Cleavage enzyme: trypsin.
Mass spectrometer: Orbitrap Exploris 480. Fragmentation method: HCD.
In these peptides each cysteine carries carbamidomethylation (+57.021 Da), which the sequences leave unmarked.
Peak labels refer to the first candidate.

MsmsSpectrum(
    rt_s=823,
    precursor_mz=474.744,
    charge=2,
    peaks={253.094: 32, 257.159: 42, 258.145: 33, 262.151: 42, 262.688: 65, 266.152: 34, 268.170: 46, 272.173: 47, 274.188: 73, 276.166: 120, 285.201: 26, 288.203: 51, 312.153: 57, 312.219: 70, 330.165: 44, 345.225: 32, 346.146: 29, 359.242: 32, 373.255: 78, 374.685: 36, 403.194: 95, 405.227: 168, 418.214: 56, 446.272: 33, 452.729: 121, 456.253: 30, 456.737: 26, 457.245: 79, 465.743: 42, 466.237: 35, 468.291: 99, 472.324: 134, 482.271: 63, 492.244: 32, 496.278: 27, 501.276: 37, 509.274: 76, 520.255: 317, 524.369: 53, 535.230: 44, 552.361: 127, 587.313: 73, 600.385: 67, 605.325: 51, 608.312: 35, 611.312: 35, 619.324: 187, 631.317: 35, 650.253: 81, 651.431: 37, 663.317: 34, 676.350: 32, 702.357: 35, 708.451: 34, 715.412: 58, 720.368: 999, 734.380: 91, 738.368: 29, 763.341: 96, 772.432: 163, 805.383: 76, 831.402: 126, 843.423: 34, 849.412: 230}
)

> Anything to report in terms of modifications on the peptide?
Negative.

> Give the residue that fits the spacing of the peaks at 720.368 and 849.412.
Peak-to-peak difference 129.044; matches glutamate (E), residue mass 129.043.

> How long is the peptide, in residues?
Number of residues: 8.

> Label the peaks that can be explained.
274.19 (y2), 405.23 (y3), 520.26 (y4), 619.32 (y5), 720.37 (y6), 849.41 (y7), 330.17 (b3), 257.16 (y2-NH3), 702.36 (y6-H2O), 831.40 (y7-H2O), 312.15 (b3-H2O), 465.74 (parent-H2O++), 346.15 (int(VDM))

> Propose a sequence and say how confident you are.
VETVDMVR (99%)